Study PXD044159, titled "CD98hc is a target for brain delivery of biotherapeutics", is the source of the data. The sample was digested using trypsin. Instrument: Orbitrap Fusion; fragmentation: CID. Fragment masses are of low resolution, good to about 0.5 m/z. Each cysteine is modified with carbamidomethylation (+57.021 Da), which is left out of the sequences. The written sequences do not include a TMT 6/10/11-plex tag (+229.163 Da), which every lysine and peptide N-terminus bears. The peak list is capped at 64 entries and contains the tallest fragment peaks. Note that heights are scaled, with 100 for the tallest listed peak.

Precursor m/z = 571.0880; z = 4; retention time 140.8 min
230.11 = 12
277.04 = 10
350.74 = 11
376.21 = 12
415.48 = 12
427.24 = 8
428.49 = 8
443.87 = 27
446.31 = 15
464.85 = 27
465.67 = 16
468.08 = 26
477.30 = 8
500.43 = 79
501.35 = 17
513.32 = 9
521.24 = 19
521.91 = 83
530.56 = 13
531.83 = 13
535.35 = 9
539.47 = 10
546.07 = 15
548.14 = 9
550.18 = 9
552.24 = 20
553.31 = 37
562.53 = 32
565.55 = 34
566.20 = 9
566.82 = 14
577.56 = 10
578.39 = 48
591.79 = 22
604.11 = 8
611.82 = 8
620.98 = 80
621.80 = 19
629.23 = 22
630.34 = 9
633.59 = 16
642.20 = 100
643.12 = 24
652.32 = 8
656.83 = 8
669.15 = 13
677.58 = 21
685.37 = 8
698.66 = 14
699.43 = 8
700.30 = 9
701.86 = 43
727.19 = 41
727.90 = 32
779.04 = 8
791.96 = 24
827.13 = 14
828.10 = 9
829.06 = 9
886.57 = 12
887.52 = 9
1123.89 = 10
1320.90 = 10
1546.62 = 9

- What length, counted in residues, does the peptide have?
  Residue count: 19.

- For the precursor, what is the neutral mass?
  Using (m/z − 1.00728) × 4, the mass is 2280.323 Da.

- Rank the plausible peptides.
  LSAQAEGLQLLPGLIHVHR, 99%

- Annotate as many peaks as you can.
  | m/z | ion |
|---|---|
| 642.20 | y11++ |
| 620.98 | b10++ |
| 500.43 | b8++ |
| 727.19 | y13++ |
| 464.85 | y8++ |
| 443.87 | b7++ |
| 791.96 | y14++ |
| 629.23 | b4 |
| 677.58 | b11++ |
| 521.24 | y9++ |
| 698.66 | y12++ |
| 566.82 | parent-H2O++++ |
| 827.13 | y15++ |
| 886.57 | b7 |
| 700.30 | b5 |
| 548.14 | y4 |
| 630.34 | b4 iso1 |
| 611.82 | b10-H2O++ |
| 428.49 | y11+++ |

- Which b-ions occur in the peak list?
  b4, b5, b7, b8, b10 and b11.

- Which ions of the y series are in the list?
  y4, y8, y9, y11, y12, y13, y14 and y15.

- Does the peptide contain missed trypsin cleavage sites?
  No, none.